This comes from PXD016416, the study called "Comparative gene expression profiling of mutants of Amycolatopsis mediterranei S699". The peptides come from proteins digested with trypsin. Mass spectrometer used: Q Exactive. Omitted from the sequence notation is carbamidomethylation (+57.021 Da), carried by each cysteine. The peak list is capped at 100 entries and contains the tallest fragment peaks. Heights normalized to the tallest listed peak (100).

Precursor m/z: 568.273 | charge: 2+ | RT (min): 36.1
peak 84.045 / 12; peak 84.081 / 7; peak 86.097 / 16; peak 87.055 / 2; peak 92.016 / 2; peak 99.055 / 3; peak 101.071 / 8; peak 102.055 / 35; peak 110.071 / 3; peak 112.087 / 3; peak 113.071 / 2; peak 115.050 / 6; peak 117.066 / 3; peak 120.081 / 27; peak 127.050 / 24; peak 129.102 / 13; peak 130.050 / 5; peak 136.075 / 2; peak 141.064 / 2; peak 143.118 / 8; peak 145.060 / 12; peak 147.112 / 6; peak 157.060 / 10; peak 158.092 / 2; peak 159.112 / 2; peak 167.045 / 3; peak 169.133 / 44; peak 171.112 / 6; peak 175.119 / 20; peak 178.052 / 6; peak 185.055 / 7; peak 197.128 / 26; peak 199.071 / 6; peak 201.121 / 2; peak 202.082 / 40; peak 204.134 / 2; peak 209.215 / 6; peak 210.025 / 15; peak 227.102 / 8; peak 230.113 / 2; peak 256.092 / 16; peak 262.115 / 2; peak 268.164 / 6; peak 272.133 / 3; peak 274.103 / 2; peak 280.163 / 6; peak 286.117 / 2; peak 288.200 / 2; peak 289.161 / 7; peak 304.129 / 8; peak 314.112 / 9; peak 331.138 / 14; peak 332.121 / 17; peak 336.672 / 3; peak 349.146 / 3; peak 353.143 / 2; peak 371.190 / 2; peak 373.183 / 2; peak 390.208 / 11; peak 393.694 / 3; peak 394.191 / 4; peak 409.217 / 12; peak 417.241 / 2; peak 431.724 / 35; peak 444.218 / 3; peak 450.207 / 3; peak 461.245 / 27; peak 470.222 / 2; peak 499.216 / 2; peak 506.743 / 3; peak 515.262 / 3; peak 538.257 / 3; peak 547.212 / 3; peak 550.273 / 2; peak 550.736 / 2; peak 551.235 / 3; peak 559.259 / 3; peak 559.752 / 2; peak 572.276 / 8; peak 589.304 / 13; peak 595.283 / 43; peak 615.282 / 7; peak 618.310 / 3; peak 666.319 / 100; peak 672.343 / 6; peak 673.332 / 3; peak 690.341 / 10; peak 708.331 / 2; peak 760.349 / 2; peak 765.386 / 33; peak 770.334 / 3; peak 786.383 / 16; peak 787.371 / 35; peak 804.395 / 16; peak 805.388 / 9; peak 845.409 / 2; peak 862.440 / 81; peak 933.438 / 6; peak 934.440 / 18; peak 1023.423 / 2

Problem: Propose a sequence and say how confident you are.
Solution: GSEPVAGEFSR
Estimated confidence: very high, 99%
Other contenders: none

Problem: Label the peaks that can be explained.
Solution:
imm. E-H2O	84.045
imm. E	102.055
imm. R-NH3	112.087
a2	117.066
imm. F	120.081
b2-H2O	127.050
internal VA-CO	143.118
b2	145.060
y1-NH3	158.092
internal PV-CO	169.133
internal VA	171.112
y1	175.119
internal PV	197.128
internal EP	227.102
b3-H2O	256.092
internal PVA	268.164
b3	274.103
b4-H2O	353.143
y3	409.217
y8++	431.724
b5	470.222
y4	538.257
p-NH3++	559.752
y5	595.283
y6	666.319
y7	765.386
y8-NH3	845.409
y8	862.440

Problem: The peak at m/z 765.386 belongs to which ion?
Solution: The signal at m/z 765.386 corresponds to y7, namely the last 7 residues (VAGEFSR), charge 1+.

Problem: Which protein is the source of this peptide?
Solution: Guanylate kinase (gmk, A0A9R0U803), residues 17 to 27.

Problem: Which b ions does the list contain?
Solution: b2, b3 and b5.